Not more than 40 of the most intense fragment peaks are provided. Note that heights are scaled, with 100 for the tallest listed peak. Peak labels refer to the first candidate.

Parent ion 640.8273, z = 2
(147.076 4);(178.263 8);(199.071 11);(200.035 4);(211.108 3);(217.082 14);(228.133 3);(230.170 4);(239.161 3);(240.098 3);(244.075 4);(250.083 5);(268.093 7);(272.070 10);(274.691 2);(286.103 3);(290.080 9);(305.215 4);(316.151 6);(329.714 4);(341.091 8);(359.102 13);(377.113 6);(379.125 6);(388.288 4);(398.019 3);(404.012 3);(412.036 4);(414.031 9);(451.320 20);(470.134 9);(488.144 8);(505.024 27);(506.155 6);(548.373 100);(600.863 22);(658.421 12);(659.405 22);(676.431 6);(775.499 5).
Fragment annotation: y1 (451.320); y2 (548.373); y3 (676.431); y4 (775.499); b2 (290.080); b3 (377.113); b4 (506.155); y3-H2O (658.421); y3-NH3 (659.405); b2-H2O (272.070); b3-H2O (359.102); b4-H2O (488.144); internal SE-H2O (199.071); internal SE (217.082); internal VQ (228.133); internal SEV (316.151); intact tag (305.215)
Best match: EC[Carbamidomethyl]SEVQPK[TMTpro]
Certainty: confident, 99%
Alternative assignments: nothing close
Formula: C47[13C]7H90N12[15N]2O19S
Monoisotopic mass: 1279.6403 Da
Error: -0.2 ppm
Intensity explained: 63%
Bond coverage: 6 of 7
From protein: NADH dehydrogenase [ubiquinone] 1 alpha subcomplex subunit 2 (Ndufa2, Q9CQ75)
Protein's organism: Mus musculus
Residues the ladder does not order: E1-C2

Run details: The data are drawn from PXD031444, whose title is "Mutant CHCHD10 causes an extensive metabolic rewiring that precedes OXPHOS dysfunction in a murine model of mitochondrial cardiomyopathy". Organism: Mus musculus. Proteins were digested with trypsin. For these measurements the instrument was Orbitrap Fusion Lumos and fragmentation was done by HCD.